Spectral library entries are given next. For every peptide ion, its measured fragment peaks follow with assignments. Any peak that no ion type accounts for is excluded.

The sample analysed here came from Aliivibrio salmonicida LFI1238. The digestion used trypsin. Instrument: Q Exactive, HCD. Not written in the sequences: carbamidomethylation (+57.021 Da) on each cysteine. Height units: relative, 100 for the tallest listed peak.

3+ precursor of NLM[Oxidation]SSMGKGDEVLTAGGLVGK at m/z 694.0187
145.10 (I=6) [TA-CO internal]
147.11 (I=10) [y1]
171.11 (I=7) [GL internal]
173.09 (I=6) [TA internal]
186.12 (I=21) [y2-H2O]
187.14 (I=7) [LT-CO internal]
197.13 (I=6) [LT-H2O internal]
200.14 (I=100) [a2]
204.13 (I=51) [y2]
215.14 (I=9) [LT internal]
228.13 (I=38) [b2]
235.07 (I=9) [M[Oxidation]S internal]
287.14 (I=6) [TAGG internal]
299.17 (I=10) [AGGL internal]
302.10 (I=4) [GDE internal]
303.20 (I=35) [y3]
311.17 (I=13) [b3-CH4SO]
327.20 (I=5) [GGLV internal]
358.14 (I=5) [b3-NH3]
375.17 (I=19) [b3]
416.29 (I=7) [y4]
473.31 (I=10) [y5]
530.33 (I=49) [y6]
583.75 (I=5) [b11++]
584.25 (I=5) [b11++ isotope]
601.37 (I=39) [y7]
700.89 (I=5) [y15++]
702.41 (I=74) [y8]
815.50 (I=42) [y9]
853.44 (I=12) [y18++]
894.96 (I=7) [y19-CH4SO++]
914.56 (I=7) [y10]
926.96 (I=11) [y19++]
1043.61 (I=5) [y11]
1166.48 (I=16) [b11]
1215.66 (I=14) [y13]
1265.55 (I=7) [b12]
Confidence: confident

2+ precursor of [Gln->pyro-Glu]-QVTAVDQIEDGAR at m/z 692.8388
101.07 (I=19) [imm(Q)]
102.06 (I=10) [imm(E)]
129.07 (I=4) [GA internal]
143.12 (I=23) [AV-CO internal]
145.10 (I=17) [TA-CO internal]
155.08 (I=5) [TA-H2O internal]
158.09 (I=10) [y1-NH3]
171.11 (I=14) [AV internal]
173.09 (I=25) [TA internal]
175.12 (I=38) [y1]
183.11 (I=14) [a2]
187.11 (I=4) [VD-CO internal]
201.12 (I=7) [VT internal]
211.11 (I=13) [b2]
215.10 (I=7) [VD internal]
242.15 (I=4) [QI internal]
244.09 (I=17) [DQ internal]
272.16 (I=5) [VTA internal]
284.16 (I=7) [a3]
286.14 (I=6) [AVD internal]
294.14 (I=82) [b3-H2O]
303.18 (I=83) [y3]
312.15 (I=95) [b3]
343.16 (I=8) [VDQ internal]
355.20 (I=19) [a4]
357.18 (I=4) [DQI internal]
365.18 (I=93) [b4-H2O]
383.19 (I=96) [b4]
387.19 (I=4) [TAVD internal]
418.20 (I=24) [y4]
454.27 (I=8) [a5]
482.26 (I=16) [b5]
529.24 (I=4) [y5-H2O]
547.25 (I=45) [y5]
660.33 (I=33) [y6]
770.38 (I=8) [y7-H2O]
771.36 (I=13) [y7-NH3]
788.39 (I=31) [y7]
885.40 (I=4) [y8-H2O]
886.39 (I=5) [y8-NH3]
903.42 (I=100) [y8]
1002.48 (I=24) [y9]
1073.52 (I=4) [y10]
Confidence: confident